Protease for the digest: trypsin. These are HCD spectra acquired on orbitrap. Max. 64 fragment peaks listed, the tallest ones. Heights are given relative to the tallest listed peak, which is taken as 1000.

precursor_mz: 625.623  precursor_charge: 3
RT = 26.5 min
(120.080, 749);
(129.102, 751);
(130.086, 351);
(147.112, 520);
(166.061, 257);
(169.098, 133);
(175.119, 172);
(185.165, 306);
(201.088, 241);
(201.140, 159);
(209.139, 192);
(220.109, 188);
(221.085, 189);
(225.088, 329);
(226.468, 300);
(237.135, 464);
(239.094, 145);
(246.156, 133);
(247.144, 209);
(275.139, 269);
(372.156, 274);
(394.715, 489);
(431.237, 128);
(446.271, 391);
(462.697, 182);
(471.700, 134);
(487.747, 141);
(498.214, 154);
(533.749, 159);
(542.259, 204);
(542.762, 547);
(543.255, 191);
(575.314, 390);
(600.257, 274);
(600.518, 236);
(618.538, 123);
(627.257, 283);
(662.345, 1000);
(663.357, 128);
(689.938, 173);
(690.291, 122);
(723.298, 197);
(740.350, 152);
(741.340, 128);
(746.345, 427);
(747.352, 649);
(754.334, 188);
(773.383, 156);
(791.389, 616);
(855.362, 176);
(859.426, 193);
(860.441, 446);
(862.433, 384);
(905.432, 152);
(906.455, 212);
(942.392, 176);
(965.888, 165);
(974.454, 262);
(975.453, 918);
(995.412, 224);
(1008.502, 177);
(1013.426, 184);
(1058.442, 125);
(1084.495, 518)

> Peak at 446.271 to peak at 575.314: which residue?
Subtraction gives 129.043, which matches the residue mass of glutamate (E) (129.043).

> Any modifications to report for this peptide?
Yes, oxidation on M3.

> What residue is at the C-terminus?
R, arginine.

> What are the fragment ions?
175.119: y1
246.156: y2
446.271: y4
462.697: b8-H2O^2
471.700: b8^2
498.214: b9-H2O^2
575.314: y5
627.257: b5
662.345: y6
740.350: b6
773.383: y7-H2O
791.389: y7
855.362: b7
862.433: y8
942.392: b8
995.412: b9-H2O
1013.426: b9

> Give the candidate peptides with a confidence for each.
DQM[+15.9949]HVIDSAAESESLAR [firm, 98%]